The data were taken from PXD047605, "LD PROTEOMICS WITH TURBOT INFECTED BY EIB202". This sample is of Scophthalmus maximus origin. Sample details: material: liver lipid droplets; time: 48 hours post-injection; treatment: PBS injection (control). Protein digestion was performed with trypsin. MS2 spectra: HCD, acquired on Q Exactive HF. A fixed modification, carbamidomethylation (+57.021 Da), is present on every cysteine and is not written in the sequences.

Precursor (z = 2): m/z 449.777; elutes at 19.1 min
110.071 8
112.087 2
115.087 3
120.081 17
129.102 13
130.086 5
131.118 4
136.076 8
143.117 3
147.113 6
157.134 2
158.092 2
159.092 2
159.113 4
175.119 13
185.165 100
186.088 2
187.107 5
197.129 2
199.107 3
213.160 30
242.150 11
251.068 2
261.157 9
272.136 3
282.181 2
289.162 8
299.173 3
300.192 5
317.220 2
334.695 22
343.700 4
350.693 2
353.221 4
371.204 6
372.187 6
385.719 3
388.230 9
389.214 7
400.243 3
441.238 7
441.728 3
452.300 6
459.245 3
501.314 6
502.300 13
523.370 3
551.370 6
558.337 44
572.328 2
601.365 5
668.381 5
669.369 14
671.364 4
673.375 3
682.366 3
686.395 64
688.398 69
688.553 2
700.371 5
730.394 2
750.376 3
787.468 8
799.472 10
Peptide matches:
  VLQGLVNR [almost certain]
Modified residues: none
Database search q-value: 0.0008
Measured neutral mass: 897.539 Da
Peak assignments: 112.087 = immonium R-NH3; 158.092 = y1-NH3; 175.119 = y1; 185.165 = a2; 186.088 = internal QG; 213.160 = b2; 242.150 = internal LQ; 272.136 = y2-NH3; 289.162 = y2; 299.173 = internal LQG; 343.700 = y6^2; 371.204 = y3-NH3; 388.230 = y3; 400.243 = y7^2; 501.314 = y4; 558.337 = y5; 669.369 = y6-NH3; 686.395 = y6; 799.472 = y7